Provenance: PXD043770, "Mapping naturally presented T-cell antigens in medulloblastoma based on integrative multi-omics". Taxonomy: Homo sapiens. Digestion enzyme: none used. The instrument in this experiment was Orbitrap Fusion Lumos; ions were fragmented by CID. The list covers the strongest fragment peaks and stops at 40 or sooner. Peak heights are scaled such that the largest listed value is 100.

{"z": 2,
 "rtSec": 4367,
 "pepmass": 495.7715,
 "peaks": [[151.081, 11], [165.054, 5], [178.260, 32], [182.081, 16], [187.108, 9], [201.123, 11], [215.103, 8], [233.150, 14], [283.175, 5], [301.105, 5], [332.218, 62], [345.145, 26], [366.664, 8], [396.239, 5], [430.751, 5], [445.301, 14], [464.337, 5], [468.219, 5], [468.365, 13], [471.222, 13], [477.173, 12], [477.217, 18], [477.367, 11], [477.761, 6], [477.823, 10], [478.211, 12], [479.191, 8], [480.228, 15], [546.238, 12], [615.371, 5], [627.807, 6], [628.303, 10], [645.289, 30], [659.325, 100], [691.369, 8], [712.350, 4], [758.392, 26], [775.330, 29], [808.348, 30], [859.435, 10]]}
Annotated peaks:
  233.150 y2
  332.218 y3
  445.301 y4
  546.238 b5
  659.325 b6
  758.392 b7
  859.435 b8
Sequence: SESELLVTI [fairly high]; ETLSDLVTL [very low]
PTMs: none
Chemical formula: C43H75N9O17
Calculated monoisotopic mass: 989.5281 Da
Precursor error: +0.4 ppm
Backbone bonds with an ion: 4 of 8
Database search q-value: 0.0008
Taxon: Homo sapiens
Order not shown by the fragments: S1-L5